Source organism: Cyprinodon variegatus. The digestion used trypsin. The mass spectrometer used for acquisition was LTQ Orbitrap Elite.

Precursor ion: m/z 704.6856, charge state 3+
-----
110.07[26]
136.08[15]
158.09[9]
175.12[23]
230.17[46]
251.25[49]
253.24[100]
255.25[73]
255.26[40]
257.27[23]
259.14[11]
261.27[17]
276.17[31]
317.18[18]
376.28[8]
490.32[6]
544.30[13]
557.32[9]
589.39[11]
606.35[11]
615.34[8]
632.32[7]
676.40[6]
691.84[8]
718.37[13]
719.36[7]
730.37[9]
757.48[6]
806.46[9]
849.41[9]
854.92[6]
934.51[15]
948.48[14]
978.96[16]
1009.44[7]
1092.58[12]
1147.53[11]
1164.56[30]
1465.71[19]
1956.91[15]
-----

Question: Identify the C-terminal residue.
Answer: R, arginine.

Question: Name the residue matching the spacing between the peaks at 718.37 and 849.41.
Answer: With a residue mass of 131.04, methionine (M) matches the gap of 131.04.

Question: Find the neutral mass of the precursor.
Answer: The calculation (m/z − 1.00728) × 3 returns 2111.035 Da.

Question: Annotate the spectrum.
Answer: y1 = 175.12, y2 = 276.17, y6 = 718.37, y7 = 849.41, y8 = 948.48, y11++ = 691.84, b3 = 544.30, b4 = 615.34, b5 = 730.37, b8 = 1164.56, b9++ = 632.32, b11 = 1465.71, y1-NH3 = 158.09, y2-NH3 = 259.14, b8-NH3 = 1147.53, immonium Y = 136.08, cleaved tag = 230.17

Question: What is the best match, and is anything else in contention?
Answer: (tmt)-GWAADRYDVMALEETR - almost certain, 99%

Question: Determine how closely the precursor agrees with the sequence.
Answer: The m/z calculates to 704.6842, so the error is +1.9 ppm.

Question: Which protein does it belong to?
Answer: Alcohol dehydrogenase 1 (A0A3Q2D7Y6), residues 116 to 131 (other genes whose proteins hold it: 1).

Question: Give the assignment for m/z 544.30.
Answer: The ion observed at m/z 544.30 is b3. It represents the first 3 residues (GWA), charge 1+.